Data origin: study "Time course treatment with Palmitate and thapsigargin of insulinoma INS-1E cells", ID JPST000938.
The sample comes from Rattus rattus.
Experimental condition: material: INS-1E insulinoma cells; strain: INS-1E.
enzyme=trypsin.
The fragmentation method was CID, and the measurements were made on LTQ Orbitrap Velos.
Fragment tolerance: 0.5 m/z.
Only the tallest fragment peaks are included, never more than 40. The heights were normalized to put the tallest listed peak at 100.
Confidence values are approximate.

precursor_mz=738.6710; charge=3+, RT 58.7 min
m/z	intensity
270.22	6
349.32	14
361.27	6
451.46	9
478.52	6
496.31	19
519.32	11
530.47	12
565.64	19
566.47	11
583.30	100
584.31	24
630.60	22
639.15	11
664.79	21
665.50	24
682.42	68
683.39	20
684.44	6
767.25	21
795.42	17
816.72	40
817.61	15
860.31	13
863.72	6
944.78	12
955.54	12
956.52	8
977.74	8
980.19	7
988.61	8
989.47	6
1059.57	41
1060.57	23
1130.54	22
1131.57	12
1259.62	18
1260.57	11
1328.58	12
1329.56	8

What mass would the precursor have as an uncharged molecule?
Neutral mass = 3 × (m/z − 1.00728) = 2212.991 Da.

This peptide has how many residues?
A total of 20 residues.

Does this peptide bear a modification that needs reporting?
Yes. Modification list: acetylation on the N-terminus, carbamidomethylation on C13 and oxidation on M17.

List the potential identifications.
{"(+42.01)-AAAAYVDHFAAEC(+57.02)LVSM(+15.99)SSR": "99%"}

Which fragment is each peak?
ion	m/z
y3	349.32
y8^2	478.52
y4	496.31
b10^2	530.47
y5	583.30
y5 M+1	584.31
b12^2	630.60
y6	682.42
y6 M+1	683.39
b14^2	767.25
y7	795.42
b15^2	816.72
b16^2	860.31
y16^2	944.78
y8	955.54
y8 M+1	956.52
y17^2	980.19
b9	988.61
b9 M+1	989.47
b10	1059.57
b10 M+1	1060.57
b11	1130.54
b11 M+1	1131.57
b12	1259.62
b12 M+1	1260.57

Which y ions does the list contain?
y3, y4, y5, y6, y7, y8, y16 and y17.

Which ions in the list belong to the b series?
b9, b10, b11, b12, b14, b15 and b16.

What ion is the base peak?
m/z: 583.30 | Ion: y5 | Description: the last 5 residues (SMSSR), charge 1+

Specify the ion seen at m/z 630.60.
You are looking at b12^2 at m/z 630.60, which corresponds to the first 12 residues (AAAAYVDHFAAE), charge 2+.